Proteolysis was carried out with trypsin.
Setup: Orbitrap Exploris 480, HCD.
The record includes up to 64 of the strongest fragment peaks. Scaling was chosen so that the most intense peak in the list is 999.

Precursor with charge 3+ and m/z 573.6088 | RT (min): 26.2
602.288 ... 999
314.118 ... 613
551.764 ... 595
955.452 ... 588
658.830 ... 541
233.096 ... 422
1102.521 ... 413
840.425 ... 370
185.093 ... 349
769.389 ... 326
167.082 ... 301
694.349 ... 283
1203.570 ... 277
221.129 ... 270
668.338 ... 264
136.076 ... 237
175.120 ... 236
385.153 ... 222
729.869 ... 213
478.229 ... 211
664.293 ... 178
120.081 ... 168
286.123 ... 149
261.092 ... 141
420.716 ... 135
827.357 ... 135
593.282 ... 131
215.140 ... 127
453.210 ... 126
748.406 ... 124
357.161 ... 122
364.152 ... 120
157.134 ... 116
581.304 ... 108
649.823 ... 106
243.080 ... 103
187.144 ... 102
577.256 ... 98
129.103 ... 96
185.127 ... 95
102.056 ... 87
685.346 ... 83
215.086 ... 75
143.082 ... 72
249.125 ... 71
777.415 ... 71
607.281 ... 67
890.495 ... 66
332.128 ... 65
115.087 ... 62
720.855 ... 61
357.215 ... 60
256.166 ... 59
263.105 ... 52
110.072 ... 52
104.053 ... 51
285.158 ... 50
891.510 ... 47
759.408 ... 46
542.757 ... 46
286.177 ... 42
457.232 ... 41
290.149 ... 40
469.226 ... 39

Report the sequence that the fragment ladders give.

The neutral mass calculated from the precursor m/z 573.6088 and charge 3+ is 1717.805 Da.

y series read C-terminus first; origin at water plus a proton (19.018):
y1 175.120: +156.102 = R
y2 290.149: +115.029 = D
y3 453.210: +163.061 = Y
y4 581.304: +128.094 = K
y5 668.338: +87.034 = S
y6 769.389: +101.051 = T
y7 840.425: +71.036 = A
y8 955.452: +115.027 = D
y9 1102.521: +147.069 = F
y10 1203.570: +101.049 = T
From the final y ion to the full peptide (MH+): 515.24 = residues not identified by this step

b ladder as read from the N-terminus, with a proton (1.007) as the base:
b2 261.092: +260.085 = possibly E + M
b3 332.128: +71.036 = A

Given the precursor mass, the b ion at 332.128 and the y ion at 1203.570 break bonds that are 184.12 apart: possibly A + L/I

Combined: [260.085]A[184.12]TFDATSKYDR. These steps give only the mass of each gap.

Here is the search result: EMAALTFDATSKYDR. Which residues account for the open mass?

260.085: EM, 260.083 by calculation
184.12: AL, 184.121 by calculation
Calculated mass 1717.798 Da; observed 1717.805 Da.

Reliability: firm
What each peak is: y1 (175.120) | y2 (290.149) | y3 (453.210) | y4 (581.304) | y5 (668.338) | y6 (769.389) | y7 (840.425) | y7 2+ (420.716) | y8 (955.452) | y8 2+ (478.229) | y9 (1102.521) | y9 2+ (551.764) | y10 (1203.570) | y10 2+ (602.288) | y11 2+ (658.830) | y12 2+ (694.349) | y13 2+ (729.869) | b2 (261.092) | b3 (332.128) | y8-H2O 2+ (469.226) | y9-H2O 2+ (542.757) | y10-H2O 2+ (593.282) | y11-H2O 2+ (649.823) | y12-H2O 2+ (685.346) | y13-H2O 2+ (720.855) | b2-H2O (243.080) | b3-H2O (314.118) | b4-H2O (385.153) | a1 (102.056) | a2 (233.096) | internal AA-CO (115.087) | internal AA (143.082) | internal AL-CO (157.134) | internal AL (185.127) | internal LT-CO (187.144) | internal LT (215.140) | internal TF-CO (221.129) | internal TF (249.125) | internal AAL (256.166) | internal FD (263.105) | internal ALT (286.177) | internal AALT (357.215) | internal TFD (364.152) | M immonium (104.053) | F immonium (120.081) | Y immonium (136.076)
Likely also present: KGDVLYTIYSGSEER/3 at m/z 572.95, with y5 (577.256) | y6 (664.293) | b7 (777.415) | y7 (827.357)